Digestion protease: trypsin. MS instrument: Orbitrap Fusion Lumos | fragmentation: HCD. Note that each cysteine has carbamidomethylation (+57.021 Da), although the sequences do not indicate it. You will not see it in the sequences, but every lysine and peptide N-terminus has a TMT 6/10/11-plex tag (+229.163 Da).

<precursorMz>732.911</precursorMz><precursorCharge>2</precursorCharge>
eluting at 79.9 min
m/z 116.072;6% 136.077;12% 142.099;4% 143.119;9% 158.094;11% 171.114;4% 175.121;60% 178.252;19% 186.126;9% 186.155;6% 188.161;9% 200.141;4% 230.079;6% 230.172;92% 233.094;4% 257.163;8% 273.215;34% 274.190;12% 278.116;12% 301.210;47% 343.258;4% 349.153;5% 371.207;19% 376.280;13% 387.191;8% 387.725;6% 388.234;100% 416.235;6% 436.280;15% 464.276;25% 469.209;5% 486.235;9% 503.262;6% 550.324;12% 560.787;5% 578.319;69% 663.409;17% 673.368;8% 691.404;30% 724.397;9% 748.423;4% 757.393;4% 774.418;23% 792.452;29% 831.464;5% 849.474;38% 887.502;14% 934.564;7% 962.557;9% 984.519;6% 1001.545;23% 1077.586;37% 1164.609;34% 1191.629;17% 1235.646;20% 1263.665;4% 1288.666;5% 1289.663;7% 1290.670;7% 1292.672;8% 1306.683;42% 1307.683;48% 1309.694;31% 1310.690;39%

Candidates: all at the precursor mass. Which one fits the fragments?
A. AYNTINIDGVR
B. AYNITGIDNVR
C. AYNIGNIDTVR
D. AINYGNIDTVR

B, which is AYNITGIDNVR.

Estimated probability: 99%
What each peak is:
* 136.08 = Imm-Y
* 143.12 = GI-CO internal
* 158.09 = y1-NH3+
* 171.11 = GI internal
* 175.12 = y1+
* 230.08 = DN internal
* 230.17 = intact tag
* 257.16 = y2-NH3+
* 273.22 = a1+
* 274.19 = y2+
* 278.12 = YN internal
* 301.21 = b1+
* 371.21 = y3-NH3+
* 387.19 = TGID internal
* 388.23 = y3+
* 436.28 = a2+
* 464.28 = b2+
* 486.24 = y4-NH3+
* 503.26 = y4+
* 550.32 = a3+
* 578.32 = b3+
* 663.41 = a4+
* 673.37 = y6+
* 691.40 = b4+
* 724.40 = parent-NH3++
* 757.39 = y7-NH3+
* 774.42 = y7+
* 792.45 = b5+
* 831.46 = b6-H2O+
* 849.47 = b6+
* 887.50 = y8+
* 934.56 = a7+
* 962.56 = b7+
* 984.52 = y9-NH3+
* 1001.55 = y9+
* 1077.59 = b8+
* 1164.61 = y10+
* 1191.63 = b9+